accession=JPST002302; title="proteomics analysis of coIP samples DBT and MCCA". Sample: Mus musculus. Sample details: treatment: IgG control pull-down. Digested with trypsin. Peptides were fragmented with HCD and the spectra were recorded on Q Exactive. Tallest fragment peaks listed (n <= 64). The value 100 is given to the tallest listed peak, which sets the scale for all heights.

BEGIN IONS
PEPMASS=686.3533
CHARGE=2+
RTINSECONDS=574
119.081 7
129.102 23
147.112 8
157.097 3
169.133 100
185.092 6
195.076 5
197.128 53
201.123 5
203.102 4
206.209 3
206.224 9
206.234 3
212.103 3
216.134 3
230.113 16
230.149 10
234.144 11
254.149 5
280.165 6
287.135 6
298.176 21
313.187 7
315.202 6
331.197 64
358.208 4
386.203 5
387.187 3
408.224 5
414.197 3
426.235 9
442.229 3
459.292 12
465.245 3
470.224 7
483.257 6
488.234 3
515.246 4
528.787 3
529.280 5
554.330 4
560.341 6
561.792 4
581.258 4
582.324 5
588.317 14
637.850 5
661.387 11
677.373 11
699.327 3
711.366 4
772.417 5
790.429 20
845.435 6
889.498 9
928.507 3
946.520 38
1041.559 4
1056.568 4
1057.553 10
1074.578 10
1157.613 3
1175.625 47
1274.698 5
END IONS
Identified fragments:
y1 +K 147.112
y2 +S 234.144
y3 +P 331.197
b2 +PV 197.128
b3 +T 298.176
b4 +Q 426.235
b5 +G 483.257
b6 +V 582.324
b7 +E 711.366
y1-H2O 129.102
y2-H2O 216.134
y3-H2O 313.187
y4-NH3 442.229
y7-NH3 2+ 387.187
b3-H2O 280.165
b4-H2O 408.224
b5-H2O 465.245
a2 169.133
a6 554.330
internal GV 157.097
internal PS 185.092
internal VT 201.123
internal TT 203.102
internal TQ-H2O 212.103
internal TQ 230.113
internal TQG 287.135
internal VTQG 386.203
internal QGVE 414.197
Candidates, best first:
1. PVTQGVETTQPSK [high]
Chemical formula: C58H98N16O22
Calculated monoisotopic mass: 1370.7042 Da
Error: -8.8 ppm
Matched intensity: 56%
Bonds covered: 9 of 12
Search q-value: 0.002
Cleavage: one end was not made by the enzyme